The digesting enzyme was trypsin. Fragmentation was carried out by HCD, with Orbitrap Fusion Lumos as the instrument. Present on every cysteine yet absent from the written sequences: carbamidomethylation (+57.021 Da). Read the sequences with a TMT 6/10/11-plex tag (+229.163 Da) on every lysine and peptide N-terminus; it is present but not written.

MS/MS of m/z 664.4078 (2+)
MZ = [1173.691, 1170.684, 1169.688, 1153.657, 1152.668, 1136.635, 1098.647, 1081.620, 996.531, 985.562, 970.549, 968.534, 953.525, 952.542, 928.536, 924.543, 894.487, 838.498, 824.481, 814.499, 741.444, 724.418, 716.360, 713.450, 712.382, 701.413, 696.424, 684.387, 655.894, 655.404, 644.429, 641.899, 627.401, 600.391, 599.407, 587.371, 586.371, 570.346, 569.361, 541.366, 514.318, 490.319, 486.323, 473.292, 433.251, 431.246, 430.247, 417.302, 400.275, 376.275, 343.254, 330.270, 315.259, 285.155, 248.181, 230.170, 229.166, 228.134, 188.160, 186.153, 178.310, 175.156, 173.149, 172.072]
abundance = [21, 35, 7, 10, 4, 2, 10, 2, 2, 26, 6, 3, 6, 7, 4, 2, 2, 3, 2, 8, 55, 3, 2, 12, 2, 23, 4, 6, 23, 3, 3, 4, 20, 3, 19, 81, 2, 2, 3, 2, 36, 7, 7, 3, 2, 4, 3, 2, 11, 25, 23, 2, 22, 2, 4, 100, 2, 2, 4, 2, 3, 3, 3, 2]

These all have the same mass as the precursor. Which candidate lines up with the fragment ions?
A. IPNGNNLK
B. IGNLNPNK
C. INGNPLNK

B; IGNLNPNK. Series b and y, matched ions: 4 for A, 14 for B and 8 for C.

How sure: 0.99
Matched peaks:
- internal-GN, 172.072
- internal-NL, 228.134
- whole tag, 230.170
- internal-GNL, 285.155
- a1, 315.259
- b1, 343.254
- y1, 376.275
- b2, 400.275
- y2-NH3, 473.292
- a3, 486.323
- y2, 490.319
- b3, 514.318
- y3-H2O, 569.361
- y3-NH3, 570.346
- y3, 587.371
- a4, 599.407
- b4, 627.401
- precursor-H2O++, 655.404
- precursor-NH3++, 655.894
- y4-NH3, 684.387
- y4, 701.413
- a5, 713.450
- b5-NH3, 724.418
- b5, 741.444
- y5, 814.499
- b6, 838.498
- a7, 924.543
- y6, 928.536
- b7, 952.542
- y7-NH3, 968.534
- y7, 985.562